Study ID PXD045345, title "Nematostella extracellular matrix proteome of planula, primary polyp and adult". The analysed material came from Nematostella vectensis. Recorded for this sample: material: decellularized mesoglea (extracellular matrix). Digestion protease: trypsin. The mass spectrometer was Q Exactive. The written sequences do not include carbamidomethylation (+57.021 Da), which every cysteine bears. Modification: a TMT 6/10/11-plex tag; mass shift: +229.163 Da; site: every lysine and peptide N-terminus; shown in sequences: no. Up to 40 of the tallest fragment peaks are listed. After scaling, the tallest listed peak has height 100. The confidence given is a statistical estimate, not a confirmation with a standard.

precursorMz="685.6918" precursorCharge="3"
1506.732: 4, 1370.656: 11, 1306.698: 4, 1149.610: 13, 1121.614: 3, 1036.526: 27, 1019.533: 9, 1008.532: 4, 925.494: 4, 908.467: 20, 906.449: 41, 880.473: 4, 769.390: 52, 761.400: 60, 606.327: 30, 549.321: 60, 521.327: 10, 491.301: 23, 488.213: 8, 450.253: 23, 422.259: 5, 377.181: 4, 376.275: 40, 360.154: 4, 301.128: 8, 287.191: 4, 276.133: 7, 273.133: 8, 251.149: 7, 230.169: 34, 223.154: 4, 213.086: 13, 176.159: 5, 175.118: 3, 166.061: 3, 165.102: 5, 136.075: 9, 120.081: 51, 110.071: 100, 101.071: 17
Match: GYVPDFQLHYDDK
Posterior probability: 99%
Chemical formula: C90[13C]8H141N19[15N]2O27 | Precursor mass error: +1.0 ppm | Matched intensity: 95% | Bonds covered: 11 of 12 | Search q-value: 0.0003 | Protein: Peptidase metallopeptidase domain-containing protein (NEMVEDRAFT_v1g32224, A7RJ23) | Location: 248-260 | Stretches of unproven order: P4-D5
Labelled peaks:
110.071	H immonium
549.321	b3
761.400	b5
769.390	y4
120.081	F immonium
906.449	y5
376.275	y1
230.169	cleaved tag
606.327	y3
1036.526	b7
491.301	y2
450.253	b2
908.467	b6
101.071	Q immonium
213.086	internal-PD
1149.610	b8
521.327	a3
1019.533	y6
136.075	Y immonium
488.213	internal-PDFQ
273.133	internal-HY-28
301.128	internal-HY
251.149	internal-LH
276.133	internal-FQ
422.259	a2
880.473	a6
1008.532	a7
287.191	b1
223.154	internal-LH-28
360.154	internal-PDF
1506.732	y10
1121.614	a8